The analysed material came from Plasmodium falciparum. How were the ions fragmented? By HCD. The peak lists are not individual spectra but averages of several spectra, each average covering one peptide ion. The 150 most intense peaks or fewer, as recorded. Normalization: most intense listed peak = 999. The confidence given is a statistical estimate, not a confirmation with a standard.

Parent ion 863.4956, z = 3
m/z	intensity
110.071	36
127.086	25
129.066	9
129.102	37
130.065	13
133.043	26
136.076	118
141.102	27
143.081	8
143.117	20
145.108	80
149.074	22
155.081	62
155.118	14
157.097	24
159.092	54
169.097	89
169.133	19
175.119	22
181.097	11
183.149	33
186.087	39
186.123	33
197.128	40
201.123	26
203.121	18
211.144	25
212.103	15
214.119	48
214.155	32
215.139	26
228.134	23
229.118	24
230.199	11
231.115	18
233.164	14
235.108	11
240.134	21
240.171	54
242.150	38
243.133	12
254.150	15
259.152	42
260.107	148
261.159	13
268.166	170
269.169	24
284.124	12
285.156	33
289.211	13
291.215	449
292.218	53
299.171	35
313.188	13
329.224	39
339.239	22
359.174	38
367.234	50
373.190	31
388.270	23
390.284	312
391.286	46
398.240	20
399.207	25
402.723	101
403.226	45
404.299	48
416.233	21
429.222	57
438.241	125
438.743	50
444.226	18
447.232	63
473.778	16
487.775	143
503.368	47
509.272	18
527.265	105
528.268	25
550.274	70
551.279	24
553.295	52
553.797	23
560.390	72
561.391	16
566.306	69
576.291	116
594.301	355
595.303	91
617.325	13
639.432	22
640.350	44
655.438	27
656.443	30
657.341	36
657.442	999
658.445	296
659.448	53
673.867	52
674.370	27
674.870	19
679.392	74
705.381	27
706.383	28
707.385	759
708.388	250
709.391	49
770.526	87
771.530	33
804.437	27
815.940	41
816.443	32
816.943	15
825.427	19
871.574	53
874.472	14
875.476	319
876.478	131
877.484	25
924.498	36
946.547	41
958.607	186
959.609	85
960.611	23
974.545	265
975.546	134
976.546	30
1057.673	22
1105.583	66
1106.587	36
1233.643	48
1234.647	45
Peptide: (itraq4)-NSTFLPAVMQIANVSTLPGIVK(itraq4)
Certainty: 0.99
Other contenders: none found
Modified residues: an iTRAQ 4-plex tag on the N-terminus and an iTRAQ 4-plex tag on K22; Protein match: RNA-splicing ligase RtcB homolog (RTCB, Q8IIU6); Location: 60-81
Peaks accounted for:
127.09  int. PG-CO
141.10  int. PA-CO
145.11  whole tag
155.08  int. PG
169.10  int. PA
183.15  int. LP-CO
186.09  int. AN
186.12  int. NV-CO
197.13  int. TL-H2O
203.12  int. VM-CO
211.14  int. LP
214.12  int. NV
214.16  int. QI-CO
215.14  int. TL
231.12  int. VM
233.16  int. FL-CO
242.15  int. QI
259.15  b1
260.11  int. MQ
261.16  int. FL
268.17  int. PAV
269.17  int. PAV M+1
285.16  int. ANV
291.22  y1
292.22  y1 M+1
299.17  int. IAN
313.19  int. QIA
329.22  y5 2+
359.17  int. VMQ
367.23  int. PGIV
373.19  int. MQI
390.28  y2
391.29  y2 M+1
398.24  int. IANV
399.21  int. PAVM
429.22  b3-H2O
444.23  int. MQIA
447.23  b3
503.37  y3
527.27  int. PAVMQ
528.27  int. PAVMQ M+1
560.39  y4
561.39  y4 M+1
566.31  a4
576.29  b4-H2O
594.30  b4
595.30  b4 M+1
640.35  int. PAVMQI
657.44  y5
658.45  y5 M+1
659.45  y5 M+2
679.39  a5
707.39  b5
708.39  b5 M+1
709.39  b5 M+2
770.53  y6
771.53  y6 M+1
804.44  b6
871.57  y7
875.48  b7
876.48  b7 M+1
877.48  b7 M+2
946.55  a8
958.61  y8
959.61  y8 M+1
960.61  y8 M+2
974.55  b8
975.55  b8 M+1
976.55  b8 M+2
1057.67  y9
1105.58  b9
1106.59  b9 M+1
1233.64  b10
1234.65  b10 M+1